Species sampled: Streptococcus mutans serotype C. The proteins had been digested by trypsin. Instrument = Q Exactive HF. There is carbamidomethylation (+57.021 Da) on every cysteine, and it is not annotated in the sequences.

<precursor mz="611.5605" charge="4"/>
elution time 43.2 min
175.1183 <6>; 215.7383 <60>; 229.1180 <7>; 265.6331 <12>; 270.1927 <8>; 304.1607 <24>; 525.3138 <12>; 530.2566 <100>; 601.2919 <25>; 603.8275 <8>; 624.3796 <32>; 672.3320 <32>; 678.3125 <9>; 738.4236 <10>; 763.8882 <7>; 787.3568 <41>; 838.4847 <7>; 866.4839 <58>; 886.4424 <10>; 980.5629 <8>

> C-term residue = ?
The residue is arginine (R).

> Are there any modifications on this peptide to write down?
No, nothing to report.

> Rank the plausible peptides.
RLPSAVNQPKDYSSIDAAPEER, 0.99

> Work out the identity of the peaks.
175.12 [y1] | 304.16 [y2] | 530.26 [y4] | 265.63 [y4++] | 601.29 [y5] | 672.33 [y6] | 787.36 [y7] | 270.19 [b2] | 525.31 [b5] | 624.38 [b6] | 738.42 [b7] | 866.48 [b8] | 603.83 [b11++] | 886.44 [b16++] | 763.89 [b14-NH3++] | 838.48 [a8] | 229.12 [int ID] | 678.31 [int PKDYSS]

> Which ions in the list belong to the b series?
b2, b5, b6, b7, b8, b11 and b16.

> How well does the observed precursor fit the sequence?
Calculated m/z: 611.5608; error: -0.4 ppm.

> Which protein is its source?
Elongation factor Tu (tuf, P72483), residues 39 to 60.